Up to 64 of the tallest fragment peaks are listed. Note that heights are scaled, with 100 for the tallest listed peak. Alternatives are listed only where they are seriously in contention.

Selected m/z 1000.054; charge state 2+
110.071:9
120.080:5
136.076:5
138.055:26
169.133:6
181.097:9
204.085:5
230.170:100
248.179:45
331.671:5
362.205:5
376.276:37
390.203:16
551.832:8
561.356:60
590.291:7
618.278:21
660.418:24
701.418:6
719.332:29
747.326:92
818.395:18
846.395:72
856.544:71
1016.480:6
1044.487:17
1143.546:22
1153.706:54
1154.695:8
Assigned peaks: 230.170 is tag ion | 362.205 is a1 | 376.276 is y1 | 390.203 is b1 | 561.356 is y3 | 590.291 is a3 | 618.278 is b3 | 660.418 is y4 | 719.332 is a4 | 747.326 is b4 | 818.395 is a5 | 846.395 is b5 | 856.544 is y6 | 1044.487 is b7 | 1143.546 is b8 | 1153.706 is y9
Match: [+229.1629]-C[+57.0215]NNEVPTVPVVGQK[+229.1629], confident
Mods: a TMT 6/10/11-plex tag on the N-terminus, carbamidomethylation on C1 and a TMT 6/10/11-plex tag on K14 | Molecular formula: C81[13C]8H149N21[15N]2O26S | Theoretical neutral mass: 1998.0974 Da | Explained intensity: 82% | Organism: Felis catus

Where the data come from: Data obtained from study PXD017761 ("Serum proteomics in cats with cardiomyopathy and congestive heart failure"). This one is from Felis catus. Conditions of this sample: material: serum. Proteins were proteolysed with trypsin. Recorded on Q Exactive.